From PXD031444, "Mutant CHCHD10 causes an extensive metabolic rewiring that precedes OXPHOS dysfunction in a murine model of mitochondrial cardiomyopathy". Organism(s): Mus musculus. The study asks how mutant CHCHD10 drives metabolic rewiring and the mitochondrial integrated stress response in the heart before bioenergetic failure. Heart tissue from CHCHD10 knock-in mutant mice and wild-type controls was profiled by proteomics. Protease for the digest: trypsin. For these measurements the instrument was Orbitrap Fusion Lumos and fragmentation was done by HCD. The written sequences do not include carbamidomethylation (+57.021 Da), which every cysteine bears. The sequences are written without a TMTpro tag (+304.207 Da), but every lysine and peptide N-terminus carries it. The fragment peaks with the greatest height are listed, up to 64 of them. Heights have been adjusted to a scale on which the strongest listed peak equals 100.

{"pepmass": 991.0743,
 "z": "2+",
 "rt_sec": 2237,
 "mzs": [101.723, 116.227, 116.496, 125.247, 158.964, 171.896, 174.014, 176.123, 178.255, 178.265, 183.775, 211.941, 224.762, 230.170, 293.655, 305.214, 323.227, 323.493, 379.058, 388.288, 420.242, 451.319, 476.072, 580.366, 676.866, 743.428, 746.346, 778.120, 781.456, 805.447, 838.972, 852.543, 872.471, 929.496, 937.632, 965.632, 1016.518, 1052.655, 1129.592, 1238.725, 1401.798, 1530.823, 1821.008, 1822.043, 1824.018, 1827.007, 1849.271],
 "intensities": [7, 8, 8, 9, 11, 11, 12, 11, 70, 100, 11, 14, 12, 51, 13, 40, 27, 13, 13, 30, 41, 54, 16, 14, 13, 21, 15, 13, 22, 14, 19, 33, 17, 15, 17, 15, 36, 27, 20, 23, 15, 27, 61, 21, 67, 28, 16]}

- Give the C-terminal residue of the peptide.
  The residue is lysine (K).

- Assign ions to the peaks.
  y1 (451.319); b1 (420.242); cleaved tag (305.214); y6 (1016.518); b2 (852.543); b4 (1052.655); b8 (1530.823); b6 (1238.725); y8^2+ (781.456); y3 (743.428); y7 (1129.592); y4 (872.471); a3 (937.632); y5 (929.496); b3 (965.632); b7 (1401.798); y2 (580.366)

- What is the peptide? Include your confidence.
  1. DKLSGEYEK [99%]

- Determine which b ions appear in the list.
  b1, b2, b3, b4, b6, b7 and b8.

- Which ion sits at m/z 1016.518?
  The peak at m/z 1016.518 comes from y6, that is, the last 6 residues (SGEYEK), charge 1+.

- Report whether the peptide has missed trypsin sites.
  1 skipped, after K2.

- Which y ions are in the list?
  y1, y2, y3, y4, y5, y6, y7 and y8.